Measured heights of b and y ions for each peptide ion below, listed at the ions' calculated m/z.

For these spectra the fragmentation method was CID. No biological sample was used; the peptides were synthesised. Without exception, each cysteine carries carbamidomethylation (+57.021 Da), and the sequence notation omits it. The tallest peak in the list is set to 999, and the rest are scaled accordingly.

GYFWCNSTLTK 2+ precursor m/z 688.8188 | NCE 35
[
221.092:30 b2
248.160:60 y2
361.245:50 y3
368.160:140 b3
462.292:80 y4
505.242:120 y8(2+)
549.324:90 y5
554.240:110 b4
578.776:999 y9(2+)
660.308:20 y10(2+)
663.367:220 y6
714.270:90 b5
823.398:599 y7
828.313:30 b6
915.345:30 b7
1009.477:589 y8
1016.393:20 b8
1129.477:80 b9
1156.546:120 y9
1230.525:80 b10
]

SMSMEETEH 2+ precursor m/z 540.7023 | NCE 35
[
219.080:190 b2
285.119:10 y2
306.112:100 b3
386.167:70 y3
388.150:30 y6(2+)
431.666:210 y7(2+)
437.152:50 b4
497.186:100 y8(2+)
515.210:120 y4
566.195:40 b5
644.252:210 y5
695.237:40 b6
775.293:180 y6
862.325:999 y7
925.328:20 b8
]

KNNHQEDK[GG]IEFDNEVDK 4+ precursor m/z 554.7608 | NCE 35
[
165.421:20 b4(3+)
181.108:10 y3(2+)
208.107:10 b5(3+)
243.145:60 b2
245.629:40 y4(2+)
247.627:90 b4(2+)
251.121:20 b6(3+)
262.140:240 y2
302.650:90 y5(2+)
311.656:190 b5(2+)
357.188:60 b3
360.164:90 y6(2+)
361.208:360 y3
370.177:80 b8(3+)
376.178:240 b6(2+)
407.871:400 b9(3+)
433.698:749 y7(2+)
450.889:539 y10(3+)
489.232:250 y11(3+)
490.251:559 y4
494.247:779 b4
498.219:370 y8(2+)
499.908:649 b11(3+)
532.246:699 y12(3+)
538.250:629 b12(3+)
574.932:200 y13(3+)
576.264:120 b13(3+)
604.294:829 y5
611.302:639 b9(2+)
619.278:400 b14(3+)
620.618:190 y14(3+)
622.306:100 b5
652.301:110 b15(3+)
658.633:170 y15(3+)
675.830:919 y10(2+)
690.643:440 b16(3+)
696.647:579 y16(3+)
719.321:859 y6
733.344:260 y11(2+)
749.358:180 b11(2+)
751.348:110 b6
797.865:220 y12(2+)
806.871:180 b12(2+)
861.894:30 y13(2+)
863.893:40 b13(2+)
866.389:999 y7
928.414:150 b14(2+)
930.424:20 y14(2+)
987.445:10 y15(2+)
995.432:340 y8
1035.462:10 b16(2+)
1108.516:20 y9
]

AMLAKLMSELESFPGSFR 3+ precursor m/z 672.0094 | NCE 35
[
282.150:120 y5(2+)
355.685:30 y6(2+)
409.219:10 y3
466.241:60 y4
488.254:10 b9(2+)
515.301:20 b5
544.796:20 b10(2+)
563.294:999 y5
609.317:200 b11(2+)
628.385:40 b6
652.833:200 b12(2+)
710.362:110 y6
726.367:170 b13(2+)
759.426:70 b7
774.894:20 b14(2+)
797.394:180 y7
803.404:10 b15(2+)
846.458:20 b8
849.930:10 y15(2+)
906.472:60 y16(2+)
926.437:60 y8
975.500:90 b9
1088.584:30 b10
1217.627:20 b11
1304.659:20 b12
1451.727:30 b13
]

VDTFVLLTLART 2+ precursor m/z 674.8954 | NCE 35
[
276.167:20 y2
347.204:40 y3
460.288:40 y4
463.219:20 b4
561.336:60 y5
562.287:40 b5
615.366:999 b11(2+)
787.504:50 y7
788.455:70 b7
886.572:20 y8
889.503:30 b8
1002.587:30 b9
1073.624:50 b10
]

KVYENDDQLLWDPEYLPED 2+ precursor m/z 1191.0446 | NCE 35
[
360.140:220 y3
473.224:130 y4
520.277:20 b4
636.288:30 y5
749.346:30 b6
760.357:10 b12(2+)
765.330:20 y6
808.883:10 b13(2+)
862.383:500 y7
864.373:70 b7
873.404:20 b14(2+)
954.936:50 b15(2+)
977.410:400 y8
992.432:70 b8
1011.478:180 b16(2+)
1060.005:70 b17(2+)
1105.516:320 b9
1124.526:50 b18(2+)
1163.489:420 y9
1218.600:450 b10
1276.573:200 y10
1389.657:40 y11
1404.679:999 b11
1517.716:30 y12
1519.706:689 b12
1616.759:20 b13
1632.743:10 y13
1745.802:60 b14
1908.865:160 b15
]

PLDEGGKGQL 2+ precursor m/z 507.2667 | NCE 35
[
211.144:240 b2
317.182:20 y3
326.171:260 b3
441.719:140 b9(2+)
445.277:20 y4
455.214:210 b4
458.740:60 y9(2+)
502.298:10 y5
559.320:350 y6
569.257:40 b6
688.362:210 y7
697.352:90 b7
754.373:30 b8
803.389:999 y8
882.432:40 b9
916.473:120 y9
]

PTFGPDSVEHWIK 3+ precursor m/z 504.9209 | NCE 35
[
199.108:80 b2
260.197:20 y2
292.171:40 y4(2+)
346.176:10 b3
356.692:20 y5(2+)
403.198:20 b4
406.227:20 y6(2+)
446.276:40 y3
449.743:220 y7(2+)
534.243:40 b10(2+)
555.783:120 y9(2+)
583.335:70 y4
584.293:290 y10(2+)
615.277:80 b6
627.283:60 b11(2+)
657.828:999 y11(2+)
683.825:90 b12(2+)
702.309:40 b7
708.351:440 y12(2+)
712.378:120 y5
811.446:20 y6
898.478:20 y7
]

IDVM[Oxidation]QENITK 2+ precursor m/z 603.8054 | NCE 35
[
229.118:110 b2
248.160:180 y2
302.669:10 y5(2+)
328.187:100 b3
361.245:100 y3
440.216:140 y7(2+)
475.222:370 b4
489.750:999 y8(2+)
547.263:220 y9(2+)
732.323:490 b6
846.366:60 b7
879.424:440 y7
959.450:230 b8
978.492:200 y8
1060.498:130 b9
1093.519:70 y9
]

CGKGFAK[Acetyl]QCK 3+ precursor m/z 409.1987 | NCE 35
[
147.113:30 y1
218.059:20 b2
275.626:10 b5(2+)
303.157:120 y4(2+)
307.143:90 y2
311.144:60 b6(2+)
338.676:170 y5(2+)
346.154:20 b3
396.197:190 b7(2+)
403.176:999 b4
435.202:220 y3
440.721:10 y7(2+)
460.226:50 b8(2+)
504.768:30 y8(2+)
533.279:200 y9(2+)
540.242:60 b9(2+)
550.244:90 b5
605.308:250 y4
621.281:140 b6
676.345:40 y5
791.387:20 b7
]

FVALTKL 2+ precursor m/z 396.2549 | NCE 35
[
132.102:40 y1
247.144:450 b2
318.181:210 b3
330.708:70 b6(2+)
361.245:60 y3
431.265:30 b4
474.329:80 y4
532.313:30 b5
545.366:999 y5
644.434:20 y6
660.408:120 b6
]

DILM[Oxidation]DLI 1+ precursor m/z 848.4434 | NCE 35
[
342.202:10 b3
489.238:70 b4
507.248:40 y4
604.265:110 b5
620.332:110 y5
717.349:999 b6
733.416:20 y6
]

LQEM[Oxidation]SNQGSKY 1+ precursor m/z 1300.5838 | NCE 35
[
397.208:11 y3
454.230:45 y4
518.228:45 b4
582.288:159 y5
605.260:68 b5
696.331:420 y6
719.303:125 b6
783.363:942 y7
847.361:488 b7
904.383:193 b8
930.399:715 y8
991.415:386 b9
1059.441:726 y9
1119.510:999 b10
1187.500:68 y10
]